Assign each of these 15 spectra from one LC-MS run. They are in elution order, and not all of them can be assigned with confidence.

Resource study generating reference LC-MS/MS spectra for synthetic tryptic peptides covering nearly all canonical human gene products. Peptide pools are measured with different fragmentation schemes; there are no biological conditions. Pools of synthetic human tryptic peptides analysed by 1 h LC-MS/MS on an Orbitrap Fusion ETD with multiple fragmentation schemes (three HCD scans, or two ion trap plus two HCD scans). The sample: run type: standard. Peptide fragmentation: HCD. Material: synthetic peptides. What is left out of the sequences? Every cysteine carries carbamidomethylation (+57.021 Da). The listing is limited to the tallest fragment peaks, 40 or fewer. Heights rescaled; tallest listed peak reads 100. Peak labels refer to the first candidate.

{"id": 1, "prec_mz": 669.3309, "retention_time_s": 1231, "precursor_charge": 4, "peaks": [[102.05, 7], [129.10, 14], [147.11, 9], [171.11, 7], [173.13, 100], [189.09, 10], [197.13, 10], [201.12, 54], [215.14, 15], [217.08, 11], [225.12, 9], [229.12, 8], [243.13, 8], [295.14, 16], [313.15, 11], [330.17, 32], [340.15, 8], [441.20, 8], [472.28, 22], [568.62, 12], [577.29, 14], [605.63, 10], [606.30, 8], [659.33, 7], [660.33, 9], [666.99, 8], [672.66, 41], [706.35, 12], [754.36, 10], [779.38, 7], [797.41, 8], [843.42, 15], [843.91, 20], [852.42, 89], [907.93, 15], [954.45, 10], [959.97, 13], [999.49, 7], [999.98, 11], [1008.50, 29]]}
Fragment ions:
- 147.11: y(1) +K
- 472.28: y(4) +PVE
- 797.41: y(7) +SHT
- 754.36: y(13)²⁺
- 852.42: y(15)²⁺ +PV
- 568.62: y(15)³⁺
- 959.97: y(17)²⁺ +SQ
- 1008.50: y(18)²⁺ +P
- 672.66: y(18)³⁺
- 706.35: y(19)³⁺ +T
- 201.12: b(2) +SL
- 330.17: b(3) +E
- 659.33: b(6) +LDT
- 843.42: b(8) +PS
- 129.10: y(1)-H2O
- 843.91: y(15)-NH3²⁺
- 907.93: y(16)-NH3²⁺
- 999.49: y(18)-H2O²⁺
- 999.98: y(18)-NH3²⁺
- 954.45: b(9)-NH3
- 173.13: a(2)
- 189.09: int. DT-CO
- 197.13: int. PV
- 215.14: int. LE-CO
- 217.08: int. DT
- 225.12: int. LE-H2O
- 229.12: int. LD
- 243.13: int. LE
- 295.14: int. PSQ-H2O
- 313.15: int. PSQ
- 102.05: immonium E
Candidates, best first:
1. SLELDTPSQPVNNHHAHSHTPVEK, 90%

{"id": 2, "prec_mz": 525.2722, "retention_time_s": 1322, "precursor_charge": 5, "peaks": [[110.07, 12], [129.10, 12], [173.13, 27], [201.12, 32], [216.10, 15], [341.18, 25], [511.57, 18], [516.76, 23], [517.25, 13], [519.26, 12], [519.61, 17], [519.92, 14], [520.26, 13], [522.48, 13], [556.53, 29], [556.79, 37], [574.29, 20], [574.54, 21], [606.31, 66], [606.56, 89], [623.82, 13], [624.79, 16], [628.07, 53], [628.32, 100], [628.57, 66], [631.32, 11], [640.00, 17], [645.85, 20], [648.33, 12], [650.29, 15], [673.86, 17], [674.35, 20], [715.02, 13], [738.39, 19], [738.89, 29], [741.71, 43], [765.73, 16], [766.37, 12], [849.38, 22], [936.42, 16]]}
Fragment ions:
- 645.85: y(10)²⁺
- 738.89: y(11)²⁺ +W
- 640.00: y(16)³⁺
- 741.71: y(19)³⁺ +PAH
- 201.12: b(2) +LS
- 173.13: a(2)
- 110.07: immonium H
Candidates, best first:
1. LSGAAPAHSAADPWEKEHHRLSVR, 60%

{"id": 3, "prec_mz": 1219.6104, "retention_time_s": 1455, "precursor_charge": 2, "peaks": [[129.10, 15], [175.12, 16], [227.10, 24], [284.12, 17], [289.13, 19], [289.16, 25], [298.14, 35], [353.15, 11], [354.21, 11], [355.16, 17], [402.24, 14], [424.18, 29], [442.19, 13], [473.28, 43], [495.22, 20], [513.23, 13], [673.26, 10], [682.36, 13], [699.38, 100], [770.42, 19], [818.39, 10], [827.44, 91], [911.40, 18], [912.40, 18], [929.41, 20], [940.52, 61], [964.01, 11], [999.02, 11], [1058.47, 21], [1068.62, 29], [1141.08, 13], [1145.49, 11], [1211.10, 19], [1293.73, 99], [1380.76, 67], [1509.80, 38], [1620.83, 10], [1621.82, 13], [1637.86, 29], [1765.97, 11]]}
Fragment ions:
- 175.12: y(1) +R
- 289.16: y(3) +GG
- 402.24: y(4) +L
- 473.28: y(5) +A
- 699.38: y(7) +PE
- 770.42: y(8) +A
- 827.44: y(9) +G
- 940.52: y(10) +L
- 1068.62: y(11) +K
- 1293.73: y(13) +PQ
- 1380.76: y(14) +S
- 1509.80: y(15) +E
- 1637.86: y(16) +Q
- 1765.97: y(17) +K
- 999.02: y(19)²⁺ +AC
- 442.19: b(5)
- 513.23: b(6) +A
- 673.26: b(7) +C
- 929.41: b(9) +KQ
- 1145.49: b(11) +ES
- 682.36: y(7)-NH3
- 1620.83: y(16)-NH3
- 424.18: b(5)-H2O
- 495.22: b(6)-H2O
- 911.40: b(9)-H2O
- 1211.10: precursor-NH3²⁺
- 227.10: int. PE
- 284.12: int. GPE
- 298.14: int. PEA
- 354.21: int. PQK
- 355.16: int. GPEA
- 912.40: b(9)-H2O+i
- 1621.82: y(16)-NH3+i
Candidates, best first:
1. ASGPEACKQESPQKLGAPEALGGR, 99%

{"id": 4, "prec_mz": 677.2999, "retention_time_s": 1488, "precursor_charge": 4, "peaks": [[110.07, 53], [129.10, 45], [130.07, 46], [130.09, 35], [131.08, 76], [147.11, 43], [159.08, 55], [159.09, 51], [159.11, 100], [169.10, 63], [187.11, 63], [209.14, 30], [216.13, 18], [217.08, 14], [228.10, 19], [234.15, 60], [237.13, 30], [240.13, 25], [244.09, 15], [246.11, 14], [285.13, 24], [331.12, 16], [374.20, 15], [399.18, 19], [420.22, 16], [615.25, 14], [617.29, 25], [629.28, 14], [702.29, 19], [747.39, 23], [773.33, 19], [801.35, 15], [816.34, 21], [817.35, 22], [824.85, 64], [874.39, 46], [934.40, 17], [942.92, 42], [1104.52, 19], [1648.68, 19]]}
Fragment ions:
- 147.11: y(1) +K
- 234.15: y(2) +S
- 420.22: y(3) +W
- 747.39: y(6) +RGN
- 374.20: y(6)²⁺
- 1104.52: y(9) +NQD
- 617.29: y(10)²⁺ +E
- 1648.68: y(14)
- 824.85: y(14)²⁺
- 874.39: y(15)²⁺ +V
- 942.92: y(16)²⁺ +H
- 187.11: b(2) +VS
- 129.10: y(1)-H2O
- 130.09: y(1)-NH3
- 216.13: y(2)-H2O
- 816.34: y(14)-NH3²⁺
- 934.40: y(16)-NH3²⁺
- 169.10: b(2)-H2O
- 240.13: b(3)-H2O
- 159.11: a(2)
- 131.08: int. SA-CO
- 159.08: int. SA
- 209.14: int. HV-CO
- 217.08: int. SE
- 228.10: int. SAS-H2O
- 237.13: int. HV
- 244.09: int. EN
- 246.11: int. SAS
- 285.13: int. FH
- 331.12: int. SEN
- 399.18: int. NFH
- 110.07: immonium H
- 159.09: immonium W
Candidates, best first:
1. VSASSENFHVGENDENQDRGNWSK, 90%

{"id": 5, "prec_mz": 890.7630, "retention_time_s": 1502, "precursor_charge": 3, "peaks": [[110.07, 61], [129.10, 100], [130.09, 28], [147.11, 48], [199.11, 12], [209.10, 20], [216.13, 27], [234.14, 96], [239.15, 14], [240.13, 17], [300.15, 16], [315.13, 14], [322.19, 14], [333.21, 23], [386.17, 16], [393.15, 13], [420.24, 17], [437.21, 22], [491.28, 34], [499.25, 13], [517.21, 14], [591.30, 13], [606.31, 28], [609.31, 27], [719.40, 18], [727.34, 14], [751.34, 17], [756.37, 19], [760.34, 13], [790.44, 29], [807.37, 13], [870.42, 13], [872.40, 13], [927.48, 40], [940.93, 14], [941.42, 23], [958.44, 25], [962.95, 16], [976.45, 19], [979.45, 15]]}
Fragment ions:
- 147.11: y(1) +K
- 234.14: y(2) +S
- 333.21: y(3) +V
- 420.24: y(4) +S
- 491.28: y(5) +A
- 606.31: y(6) +D
- 719.40: y(7) +I
- 790.44: y(8) +A
- 927.48: y(9) +H
- 609.31: b(5)
- 756.37: b(6) +F
- 958.44: b(8) +SD
- 872.40: b(15)²⁺
- 940.93: b(16)²⁺ +H
- 976.45: b(17)²⁺ +A
- 129.10: y(1)-H2O
- 130.09: y(1)-NH3
- 216.13: y(2)-H2O
- 239.15: b(2)-H2O
- 240.13: b(2)-NH3
- 591.30: b(5)-H2O
- 941.42: b(8)-NH3
- 209.10: int. HA
- 300.15: int. AID
- 322.19: int. LHA
- 437.21: int. HAID
- 110.07: immonium H
Candidates, best first:
1. KQNTHFSDKDGDEQLHAIDASVSK, 99%

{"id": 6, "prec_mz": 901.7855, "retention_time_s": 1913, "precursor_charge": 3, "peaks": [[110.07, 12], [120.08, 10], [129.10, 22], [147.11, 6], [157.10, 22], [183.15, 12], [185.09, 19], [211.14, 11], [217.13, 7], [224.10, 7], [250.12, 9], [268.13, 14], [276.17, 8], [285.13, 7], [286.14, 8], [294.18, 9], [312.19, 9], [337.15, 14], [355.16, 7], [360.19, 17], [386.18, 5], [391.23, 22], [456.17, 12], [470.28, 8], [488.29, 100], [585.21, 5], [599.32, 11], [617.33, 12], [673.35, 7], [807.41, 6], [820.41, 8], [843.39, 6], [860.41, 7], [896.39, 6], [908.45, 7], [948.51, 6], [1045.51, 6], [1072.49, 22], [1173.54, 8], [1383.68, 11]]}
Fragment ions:
- 147.11: y(1) +K
- 294.18: y(2) +F
- 391.23: y(3) +P
- 488.29: y(4) +P
- 617.33: y(5) +E
- 860.41: y(7) +QD
- 1072.49: y(9) +PD
- 1173.54: y(10) +T
- 1383.68: y(12) +PL
- 185.09: b(2) +SP
- 286.14: b(3) +T
- 807.41: b(8)
- 908.45: b(9) +T
- 1045.51: b(10) +H
- 129.10: y(1)-H2O
- 276.17: y(2)-H2O
- 470.28: y(4)-H2O
- 599.32: y(5)-H2O
- 843.39: y(7)-NH3
- 268.13: b(3)-H2O
- 355.16: b(4)-H2O
- 157.10: a(2)
- 183.15: int. PL-CO
- 211.14: int. PL
- 285.13: int. HF
- 312.19: int. PLT
- 386.18: int. THF
- 456.17: int. PDQD
- 585.21: int. PDQDE
- 110.07: immonium H
- 120.08: immonium F
Candidates, best first:
1. SPTSPSHLTHFKPLTPDQDEPPFK, 99%

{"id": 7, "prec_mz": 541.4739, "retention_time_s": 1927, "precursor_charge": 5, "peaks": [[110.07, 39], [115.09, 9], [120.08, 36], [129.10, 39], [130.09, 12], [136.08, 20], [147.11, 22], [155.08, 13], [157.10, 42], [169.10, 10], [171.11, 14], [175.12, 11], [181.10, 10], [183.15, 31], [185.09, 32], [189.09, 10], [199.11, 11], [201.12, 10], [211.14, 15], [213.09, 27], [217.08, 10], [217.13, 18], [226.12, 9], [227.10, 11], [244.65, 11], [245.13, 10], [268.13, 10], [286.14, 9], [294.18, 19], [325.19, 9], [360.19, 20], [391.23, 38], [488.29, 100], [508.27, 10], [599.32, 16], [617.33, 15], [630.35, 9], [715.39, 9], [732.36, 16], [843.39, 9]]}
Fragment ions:
- 147.11: y(1) +K
- 294.18: y(2) +F
- 391.23: y(3) +P
- 488.29: y(4) +P
- 244.65: y(4)²⁺
- 617.33: y(5) +E
- 732.36: y(6) +D
- 185.09: b(2) +SP
- 286.14: b(3) +T
- 129.10: y(1)-H2O
- 130.09: y(1)-NH3
- 599.32: y(5)-H2O
- 843.39: y(7)-NH3
- 268.13: b(3)-H2O
- 157.10: a(2)
- 171.11: int. PT-CO
- 181.10: int. PT-H2O
- 183.15: int. PL-CO
- 189.09: int. TS
- 199.11: int. PT
- 211.14: int. PL
- 213.09: int. PD
- 217.13: int. PF-CO
- 227.10: int. EP
- 245.13: int. PF
- 110.07: immonium H
- 120.08: immonium F
Candidates, best first:
1. SPTSPSHLTHFKPLTPDQDEPPFK, 90%

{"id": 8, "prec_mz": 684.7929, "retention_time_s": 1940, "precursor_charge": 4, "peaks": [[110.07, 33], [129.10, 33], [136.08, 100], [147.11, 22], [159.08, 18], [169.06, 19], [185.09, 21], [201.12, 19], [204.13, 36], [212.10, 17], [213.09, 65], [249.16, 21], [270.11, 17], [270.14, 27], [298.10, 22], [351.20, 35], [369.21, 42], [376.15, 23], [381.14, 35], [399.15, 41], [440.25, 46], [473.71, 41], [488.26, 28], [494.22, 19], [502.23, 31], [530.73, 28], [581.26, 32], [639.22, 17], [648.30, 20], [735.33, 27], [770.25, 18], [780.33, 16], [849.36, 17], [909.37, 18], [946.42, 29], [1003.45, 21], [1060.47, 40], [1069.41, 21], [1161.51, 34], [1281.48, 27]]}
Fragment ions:
- 147.11: y(1) +K
- 204.13: y(2) +G
- 351.20: y(3) +F
- 488.26: y(4) +H
- 648.30: y(5) +C
- 735.33: y(6) +S
- 849.36: y(7) +N
- 946.42: y(8) +P
- 473.71: y(8)²⁺
- 1003.45: y(9) +G
- 502.23: y(9)²⁺
- 1060.47: y(10) +G
- 530.73: y(10)²⁺
- 1161.51: y(11) +T
- 581.26: y(11)²⁺
- 129.10: y(1)-H2O
- 169.06: b(2)-H2O
- 298.10: b(3)-H2O
- 399.15: b(4)-H2O
- 780.33: b(7)-H2O
- 909.37: b(8)-H2O
- 1069.41: b(9)-H2O
- 1281.48: b(11)-H2O
- 159.08: a(2)
- 185.09: int. PD-CO
- 212.10: int. PN
- 213.09: int. PD
- 376.15: int. PDY
- 110.07: immonium H
- 136.08: immonium Y
Candidates, best first:
1. EGETLMHECPDYITGGPNSCHFGK, 90%

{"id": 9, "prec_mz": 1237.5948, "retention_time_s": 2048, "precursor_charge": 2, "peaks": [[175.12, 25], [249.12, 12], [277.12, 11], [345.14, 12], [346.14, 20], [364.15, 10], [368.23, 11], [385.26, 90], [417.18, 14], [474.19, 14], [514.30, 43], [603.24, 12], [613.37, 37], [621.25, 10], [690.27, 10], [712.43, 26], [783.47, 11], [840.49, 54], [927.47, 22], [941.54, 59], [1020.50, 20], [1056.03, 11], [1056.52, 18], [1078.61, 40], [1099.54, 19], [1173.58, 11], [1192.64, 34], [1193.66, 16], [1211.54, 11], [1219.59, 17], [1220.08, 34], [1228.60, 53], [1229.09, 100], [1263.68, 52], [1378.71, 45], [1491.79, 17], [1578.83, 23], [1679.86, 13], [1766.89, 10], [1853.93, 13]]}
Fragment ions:
- 175.12: y(1) +R
- 385.26: y(3) +PL
- 514.30: y(4) +E
- 613.37: y(5) +V
- 712.43: y(6) +V
- 783.47: y(7) +A
- 840.49: y(8) +G
- 941.54: y(9) +T
- 1078.61: y(10) +H
- 1192.64: y(11) +N
- 1263.68: y(12) +A
- 1378.71: y(13) +D
- 1491.79: y(14) +L
- 1578.83: y(15) +S
- 1679.86: y(16) +T
- 1766.89: y(17) +S
- 1853.93: y(18) +S
- 927.47: y(18)²⁺
- 1020.50: y(20)²⁺ +GE
- 1056.03: y(21)²⁺ +A
- 1099.54: y(22)²⁺ +S
- 277.12: b(2) +EF
- 364.15: b(3) +S
- 621.25: b(6) +AGE
- 368.23: y(3)-NH3
- 346.14: b(3)-H2O
- 417.18: b(4)-H2O
- 474.19: b(5)-H2O
- 603.24: b(6)-H2O
- 690.27: b(7)-H2O
- 249.12: a(2)
- 1228.60: precursor-H2O²⁺
- 345.14: int. SAGE
- 1056.52: y(21)²⁺+i
- 1229.09: precursor-H2O²⁺+i
Candidates, best first:
1. EFSAGESSTSLDANHTGAVVEPLR, 99%

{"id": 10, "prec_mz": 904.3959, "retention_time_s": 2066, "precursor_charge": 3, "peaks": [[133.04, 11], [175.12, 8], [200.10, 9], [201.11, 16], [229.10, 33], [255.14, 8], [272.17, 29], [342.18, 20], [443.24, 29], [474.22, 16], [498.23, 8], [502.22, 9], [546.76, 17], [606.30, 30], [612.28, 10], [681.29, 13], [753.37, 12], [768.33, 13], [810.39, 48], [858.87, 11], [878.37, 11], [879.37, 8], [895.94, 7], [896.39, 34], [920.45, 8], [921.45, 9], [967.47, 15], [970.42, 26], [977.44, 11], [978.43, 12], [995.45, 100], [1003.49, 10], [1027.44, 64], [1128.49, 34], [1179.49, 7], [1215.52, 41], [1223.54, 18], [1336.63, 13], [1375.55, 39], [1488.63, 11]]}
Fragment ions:
- 175.12: y(1) +R
- 272.17: y(2) +P
- 443.24: y(4) +GN
- 606.30: y(5) +Y
- 753.37: y(6) +F
- 810.39: y(7) +G
- 970.42: y(8) +C
- 1027.44: y(9) +G
- 1128.49: y(10) +T
- 1215.52: y(11) +S
- 1375.55: y(12) +C
- 1488.63: y(13) +L
- 858.87: y(15)²⁺ +PM
- 200.10: b(2) +AQ
- 681.29: b(6)
- 768.33: b(7) +S
- 896.39: b(8) +Q
- 995.45: b(9) +V
- 498.23: b(9)²⁺
- 546.76: b(10)²⁺ +P
- 1223.54: b(11) +M
- 612.28: b(11)²⁺
- 1336.63: b(12) +L
- 255.14: y(2)-NH3
- 878.37: b(8)-H2O
- 879.37: b(8)-NH3
- 977.44: b(9)-H2O
- 978.43: b(9)-NH3
- 967.47: a(9)
- 201.11: int. PM-CO
- 229.10: int. PM
- 342.18: int. PML
- 502.22: int. PMLC
- 133.04: immonium C(cam)
Candidates, best first:
1. AQETNHSQVPMLCSTGCGFYGNPR, 99%

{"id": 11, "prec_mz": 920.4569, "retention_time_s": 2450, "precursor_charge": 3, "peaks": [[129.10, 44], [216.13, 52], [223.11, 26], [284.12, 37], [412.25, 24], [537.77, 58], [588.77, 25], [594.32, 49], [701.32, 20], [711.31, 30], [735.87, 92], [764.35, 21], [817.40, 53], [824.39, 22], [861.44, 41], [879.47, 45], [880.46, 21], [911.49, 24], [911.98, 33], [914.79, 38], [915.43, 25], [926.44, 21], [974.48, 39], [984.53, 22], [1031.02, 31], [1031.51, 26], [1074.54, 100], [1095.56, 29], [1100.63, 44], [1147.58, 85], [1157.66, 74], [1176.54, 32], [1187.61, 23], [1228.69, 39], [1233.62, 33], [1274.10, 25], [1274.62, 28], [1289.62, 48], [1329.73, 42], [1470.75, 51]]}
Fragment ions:
- 1074.54: y(9)
- 537.77: y(9)²⁺
- 1187.61: y(10) +L
- 594.32: y(10)²⁺
- 1470.75: y(13) +PAD
- 735.87: y(13)²⁺
- 1147.58: y(20)²⁺
- 1176.54: b(10)
- 588.77: b(10)²⁺
- 1289.62: b(11) +I
- 129.10: y(1)-H2O
- 223.11: a(2)
- 914.79: precursor-NH3³⁺
- 284.12: int. PAD
- 711.31: int. PPQCLD
Candidates, best first:
1. SYSKPPQCLDIPADLPLCHTVGYK, 60%

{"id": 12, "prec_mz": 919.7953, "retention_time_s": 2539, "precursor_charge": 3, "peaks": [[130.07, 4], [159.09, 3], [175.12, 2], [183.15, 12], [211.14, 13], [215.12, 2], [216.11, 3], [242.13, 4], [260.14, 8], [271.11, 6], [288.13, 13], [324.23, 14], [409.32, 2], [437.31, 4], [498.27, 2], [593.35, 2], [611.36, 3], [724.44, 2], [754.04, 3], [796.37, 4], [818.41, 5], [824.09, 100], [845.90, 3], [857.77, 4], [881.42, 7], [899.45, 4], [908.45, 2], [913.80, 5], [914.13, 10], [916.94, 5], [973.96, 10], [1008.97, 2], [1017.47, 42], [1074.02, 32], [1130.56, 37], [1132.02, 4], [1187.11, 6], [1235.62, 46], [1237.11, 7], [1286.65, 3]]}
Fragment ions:
- 175.12: y(1) +R
- 796.37: y(13)²⁺
- 845.90: y(14)²⁺ +V
- 881.42: y(15)²⁺ +A
- 916.94: y(16)²⁺ +A
- 973.96: y(17)²⁺ +N
- 1017.47: y(18)²⁺ +S
- 1074.02: y(19)²⁺ +I
- 1130.56: y(20)²⁺ +L
- 1187.11: y(21)²⁺ +I
- 1235.62: y(22)²⁺ +P
- 824.09: y(22)³⁺
- 857.77: y(23)³⁺ +T
- 288.13: b(2) +WT
- 498.27: b(4) +PI
- 611.36: b(5) +L
- 724.44: b(6) +I
- 1008.97: y(18)-NH3²⁺
- 593.35: b(5)-H2O
- 260.14: a(2)
- 913.80: precursor-H2O³⁺
- 914.13: precursor-NH3³⁺
- 183.15: int. PI-CO
- 211.14: int. PI
- 324.23: int. PIL
- 437.31: int. PILI
- 159.09: immonium W
Candidates, best first:
1. WTPILISNAAVSEEEREAEKEAER, 90%

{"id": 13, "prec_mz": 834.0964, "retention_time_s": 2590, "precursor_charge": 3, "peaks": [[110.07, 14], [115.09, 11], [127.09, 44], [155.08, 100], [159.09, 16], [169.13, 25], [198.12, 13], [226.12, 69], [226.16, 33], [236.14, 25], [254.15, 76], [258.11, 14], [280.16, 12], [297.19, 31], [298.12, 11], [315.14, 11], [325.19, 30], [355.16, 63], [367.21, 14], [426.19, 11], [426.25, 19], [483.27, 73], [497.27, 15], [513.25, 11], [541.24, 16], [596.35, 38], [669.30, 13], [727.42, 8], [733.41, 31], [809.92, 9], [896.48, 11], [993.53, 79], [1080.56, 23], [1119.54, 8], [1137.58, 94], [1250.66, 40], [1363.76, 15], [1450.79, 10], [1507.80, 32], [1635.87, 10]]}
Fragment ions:
- 426.25: y(4)
- 483.27: y(5) +G
- 596.35: y(6) +L
- 733.41: y(7) +H
- 367.21: y(7)²⁺
- 896.48: y(8) +Y
- 993.53: y(9) +P
- 497.27: y(9)²⁺
- 1080.56: y(10) +S
- 1137.58: y(11) +G
- 1250.66: y(12) +L
- 1363.76: y(13) +L
- 1450.79: y(14) +S
- 1507.80: y(15) +G
- 1635.87: y(16) +Q
- 155.08: b(2) +GP
- 254.15: b(3) +V
- 325.19: b(4) +A
- 809.92: y(16)-NH3²⁺
- 236.14: b(3)-H2O
- 127.09: a(2)
- 226.16: a(3)
- 297.19: a(4)
- 198.12: int. PQ-CO
- 226.12: int. PQ
- 258.11: int. QE
- 315.14: int. WQ
- 355.16: int. PQE
- 669.30: int. PQEWQ
- 110.07: immonium H
- 159.09: immonium W
Candidates, best first:
1. GPVAPQEWQGSLLGSPYHLGPGPR, 99%

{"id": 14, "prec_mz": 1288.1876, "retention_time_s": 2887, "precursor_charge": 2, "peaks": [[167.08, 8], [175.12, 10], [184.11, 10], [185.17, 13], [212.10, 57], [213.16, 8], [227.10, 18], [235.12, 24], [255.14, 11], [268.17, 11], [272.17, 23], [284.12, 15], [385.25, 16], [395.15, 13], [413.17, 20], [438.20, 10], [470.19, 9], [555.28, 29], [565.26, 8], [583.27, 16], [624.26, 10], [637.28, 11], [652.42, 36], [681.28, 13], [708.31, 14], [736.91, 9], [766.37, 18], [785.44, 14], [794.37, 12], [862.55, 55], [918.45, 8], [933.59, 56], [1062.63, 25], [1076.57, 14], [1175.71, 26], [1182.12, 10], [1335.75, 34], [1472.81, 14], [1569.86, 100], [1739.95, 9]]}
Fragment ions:
- 175.12: y(1) +R
- 272.17: y(2) +P
- 385.25: y(3) +L
- 652.42: y(6) +PAV
- 862.55: y(8) +PL
- 933.59: y(9) +A
- 1062.63: y(10) +E
- 1175.71: y(11) +L
- 1335.75: y(12) +C
- 1472.81: y(13) +H
- 736.91: y(13)²⁺
- 1569.86: y(14) +P
- 785.44: y(14)²⁺
- 1739.95: y(16) +GL
- 1076.57: y(20)²⁺
- 1182.12: y(22)²⁺ +PN
- 213.16: b(2) +VL
- 255.14: y(2)-NH3
- 185.17: a(2)
- 184.11: int. PN-CO
- 212.10: int. PN
- 227.10: int. PE
- 235.12: int. PH
- 268.17: int. GLP
- 284.12: int. PEG
- 395.15: int. PHC
- 413.17: int. PEGE
- 438.20: int. PNPE
- 470.19: int. PEGEG
- 583.27: int. PEGEGL
- 624.26: int. PNPEGE
- 637.28: int. PHCLE
- 708.31: int. PHCLEA
Candidates, best first:
1. VLPNPEGEGLPHCLEAPLPAVLPR, 99%

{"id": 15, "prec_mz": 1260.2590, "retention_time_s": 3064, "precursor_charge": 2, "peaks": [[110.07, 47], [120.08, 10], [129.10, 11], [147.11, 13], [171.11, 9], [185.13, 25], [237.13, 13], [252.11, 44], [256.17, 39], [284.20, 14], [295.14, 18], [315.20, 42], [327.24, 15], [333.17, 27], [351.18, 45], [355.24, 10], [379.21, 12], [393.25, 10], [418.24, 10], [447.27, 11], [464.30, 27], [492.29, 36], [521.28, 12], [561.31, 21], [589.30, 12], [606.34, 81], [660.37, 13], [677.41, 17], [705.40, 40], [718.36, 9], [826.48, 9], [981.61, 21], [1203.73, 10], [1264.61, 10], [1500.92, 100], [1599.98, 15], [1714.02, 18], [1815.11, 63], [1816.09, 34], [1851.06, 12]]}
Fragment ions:
- 147.11: y(1) +K
- 315.20: y(3) +PA
- 826.48: y(8)
- 1815.11: y(17)
- 1203.73: y(23)²⁺
- 185.13: b(2) +IA
- 256.17: b(3) +A
- 355.24: b(4) +V
- 492.29: b(5) +H
- 606.34: b(6) +N
- 705.40: b(7) +V
- 129.10: y(1)-H2O
- 1500.92: y(14)-NH3
- 589.30: b(6)-NH3
- 327.24: a(4)
- 677.41: a(7)
- 171.11: int. AV
- 237.13: int. VH
- 252.11: int. HN
- 351.18: int. VHN
- 379.21: int. AAVH
- 110.07: immonium H
Candidates, best first:
1. IAAVHNVPLSVLIRPLPSVLDPAK, 90%